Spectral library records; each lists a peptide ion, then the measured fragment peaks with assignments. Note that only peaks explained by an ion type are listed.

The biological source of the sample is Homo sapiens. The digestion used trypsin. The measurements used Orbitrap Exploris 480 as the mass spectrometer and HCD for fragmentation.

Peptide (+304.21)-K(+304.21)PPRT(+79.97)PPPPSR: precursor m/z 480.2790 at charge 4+
175.119;173 = y1
277.159;91 = y5++
305.215;76 = intact tag
325.685;107 = y6++
363.246;167 = b4+++
369.262;250 = b1++
423.583;78 = b5+++
439.231;71 = y4-NH3
455.785;126 = parent-H3PO4++++
456.036;143 = parent-H3PO4++++ isotope
456.257;244 = y4
536.285;59 = y5-NH3
553.309;247 = y5
585.884;145 = b5-H3PO4++
632.352;70 = y6-H2O
633.337;101 = y6-NH3
650.362;999 = y6
Conf.: 99%

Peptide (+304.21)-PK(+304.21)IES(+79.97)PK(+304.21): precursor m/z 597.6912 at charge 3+
305.214;685 = intact tag
417.788;207 = b2++
451.320;316 = y1
474.332;159 = b3++
538.853;154 = b4++
548.373;999 = y2
565.032;494 = parent-H3PO4+++
573.362;479 = b5-H3PO4++
617.391;149 = y3-H3PO4
746.435;212 = y4-H3PO4
Conf.: 99%